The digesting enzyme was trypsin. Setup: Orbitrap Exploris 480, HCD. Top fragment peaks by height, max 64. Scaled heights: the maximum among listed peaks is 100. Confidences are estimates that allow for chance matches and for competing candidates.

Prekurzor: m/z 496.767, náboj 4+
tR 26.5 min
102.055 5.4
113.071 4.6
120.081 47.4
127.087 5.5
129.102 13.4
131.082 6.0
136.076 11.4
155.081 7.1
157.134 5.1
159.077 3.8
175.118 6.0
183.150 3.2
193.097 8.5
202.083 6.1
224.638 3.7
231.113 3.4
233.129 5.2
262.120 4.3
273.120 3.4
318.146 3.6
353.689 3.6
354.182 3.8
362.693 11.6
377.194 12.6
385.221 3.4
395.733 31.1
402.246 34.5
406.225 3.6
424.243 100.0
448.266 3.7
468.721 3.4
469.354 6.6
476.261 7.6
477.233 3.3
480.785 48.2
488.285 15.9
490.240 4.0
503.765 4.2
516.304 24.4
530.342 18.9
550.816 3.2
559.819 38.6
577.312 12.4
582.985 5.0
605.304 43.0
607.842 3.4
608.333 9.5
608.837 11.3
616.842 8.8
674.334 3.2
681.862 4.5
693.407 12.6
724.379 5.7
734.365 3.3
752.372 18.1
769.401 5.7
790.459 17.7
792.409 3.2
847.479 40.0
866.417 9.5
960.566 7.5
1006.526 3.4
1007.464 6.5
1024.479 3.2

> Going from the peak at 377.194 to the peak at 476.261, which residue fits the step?
Observed 99.067, residue mass 99.068, matched to valine (V).

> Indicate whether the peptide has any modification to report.
No reportable modification.

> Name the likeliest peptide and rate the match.
  GYRVEFNSAIGPYKGGLR	confident

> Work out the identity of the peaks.
immonium E = 102.06, immonium F = 120.08, internal GP-CO = 127.09, internal SA-CO = 131.08, immonium Y = 136.08, internal GP = 155.08, internal SA = 159.08, y1 = 175.12, a2 = 193.10, internal NS = 202.08, internal FN = 262.12, internal NSA = 273.12, internal GPY = 318.15, b3 = 377.19, y4-NH3 = 385.22, y7²⁺ = 395.73, y4 = 402.25, y8²⁺ = 424.24, a4 = 448.27, b4 = 476.26, y9²⁺ = 480.79, y10²⁺ = 516.30, y5 = 530.34, y11-H2O²⁺ = 550.82, y11²⁺ = 559.82, a5 = 577.31, b5 = 605.30, y12-H2O²⁺ = 607.84, y12-NH3²⁺ = 608.33, y12-NH3²⁺ M+1 = 608.84, y12²⁺ = 616.84, y13-NH3²⁺ = 681.86, y6 = 693.41, a6 = 724.38, b6-H2O = 734.37, b6 = 752.37, y7 = 790.46, y8 = 847.48, b7 = 866.42, y9 = 960.57, b9-NH3 = 1007.46, b9 = 1024.48